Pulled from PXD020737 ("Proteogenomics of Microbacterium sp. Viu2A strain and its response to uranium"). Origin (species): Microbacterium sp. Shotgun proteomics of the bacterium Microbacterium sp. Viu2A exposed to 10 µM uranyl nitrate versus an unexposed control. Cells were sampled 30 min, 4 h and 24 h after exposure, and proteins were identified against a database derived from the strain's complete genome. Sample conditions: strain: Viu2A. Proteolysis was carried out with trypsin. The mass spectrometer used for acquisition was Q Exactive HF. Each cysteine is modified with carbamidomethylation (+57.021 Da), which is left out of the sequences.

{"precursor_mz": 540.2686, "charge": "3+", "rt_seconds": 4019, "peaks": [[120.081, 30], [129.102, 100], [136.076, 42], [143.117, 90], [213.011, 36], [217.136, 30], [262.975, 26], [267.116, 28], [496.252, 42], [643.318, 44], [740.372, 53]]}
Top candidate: MYVKEEVPFYTGR
How sure: high, 90%
Molecular formula: C75H111N17O21S
Theoretical neutral mass: 1617.7861 Da
Error: -1.3 ppm
Share of listed intensity explained: 46%
Backbone bonds with an ion: 3 of 12
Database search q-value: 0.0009
Neutral mass: 1617.784 Da
What each peak is: y6 740.372, y5 643.318, y4 496.252, immonium Y 136.076, immonium F 120.081, a2 267.116